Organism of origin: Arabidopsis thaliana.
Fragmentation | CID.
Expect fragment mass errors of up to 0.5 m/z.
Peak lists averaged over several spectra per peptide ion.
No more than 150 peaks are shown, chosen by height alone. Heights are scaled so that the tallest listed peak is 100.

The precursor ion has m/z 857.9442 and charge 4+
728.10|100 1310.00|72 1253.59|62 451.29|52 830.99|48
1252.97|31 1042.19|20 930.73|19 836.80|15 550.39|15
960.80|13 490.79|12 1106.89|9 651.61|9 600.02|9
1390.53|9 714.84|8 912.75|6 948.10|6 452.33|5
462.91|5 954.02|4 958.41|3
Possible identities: {"(itraq8)-HTGPGILSMANAGPNTN(deam)GSQFFIC(cam)TVK(itraq8)": "likely, 65%", "(itraq8)-HTGPGILSMANAGPN(deam)TNGSQFFIC(cam)TVK(itraq8)": "unlikely, 15%", "(itraq8)-HTGPGILSMAN(deam)AGPNTNGSQFFIC(cam)TVK(itraq8)": "unlikely, 10%"}
From protein: Peptidyl-prolyl cis-trans isomerase CYP20-3, chloroplastic (CYP20-3, P34791)
Residues: 183-209
Species: Arabidopsis thaliana
Peak identities, assuming the first: b12^2 728.10; b23^2 1310.00; b22^2 1253.59; y1 451.29; b19^2 1042.19; y2 550.39; b7^2 490.79; y3 651.61; b9^2 600.02; b16^2 912.75; y1 iso1 452.33; y5^2 462.91